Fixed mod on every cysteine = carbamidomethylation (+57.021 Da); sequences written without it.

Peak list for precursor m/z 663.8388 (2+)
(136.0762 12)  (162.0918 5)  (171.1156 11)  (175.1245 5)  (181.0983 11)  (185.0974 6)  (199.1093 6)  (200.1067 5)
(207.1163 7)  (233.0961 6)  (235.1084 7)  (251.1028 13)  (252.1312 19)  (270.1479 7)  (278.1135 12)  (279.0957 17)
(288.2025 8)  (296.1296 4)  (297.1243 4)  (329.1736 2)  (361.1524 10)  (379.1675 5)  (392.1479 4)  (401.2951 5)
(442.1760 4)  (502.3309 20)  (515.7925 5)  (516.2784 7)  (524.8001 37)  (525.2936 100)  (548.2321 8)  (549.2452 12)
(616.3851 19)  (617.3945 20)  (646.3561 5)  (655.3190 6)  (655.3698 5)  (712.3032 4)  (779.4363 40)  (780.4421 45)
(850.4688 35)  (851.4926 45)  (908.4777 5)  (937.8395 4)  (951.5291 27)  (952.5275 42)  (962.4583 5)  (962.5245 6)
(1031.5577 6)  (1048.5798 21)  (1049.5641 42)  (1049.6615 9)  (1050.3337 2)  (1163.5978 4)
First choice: YDPTAYNTILR
Est. probability: 0.99
Alternatives: nothing close
PTMs: none
Formula: C60H91N15O19
Error: +1.1 ppm
Cleavages seen: 9 of 10
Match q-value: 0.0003
Order not fixed by the main ion series: L10-R11
Annotation:
- y6, 779.4363
- y9^2+, 524.8001
- y7, 850.4688
- y8, 951.5291
- y9, 1048.5798
- y4, 502.3309
- y5, 616.3851
- b2, 279.0957
- a2, 251.1028
- immonium Y, 136.0762
- y2, 288.2025
- b5, 548.2321
- y9-NH3^2+, 516.2784
- y9-NH3, 1031.5577
- precursor-NH3^2+, 655.3190
- y3, 401.2951
- y9-H2O^2+, 515.7925
- y10, 1163.5978

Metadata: Recorded for this sample: organism: Hordeum vulgare; material: seed embryo; extract: phosphopeptide enrichment (HAMMOC). Protease used: trypsin. Instrument = TripleTOF 5600.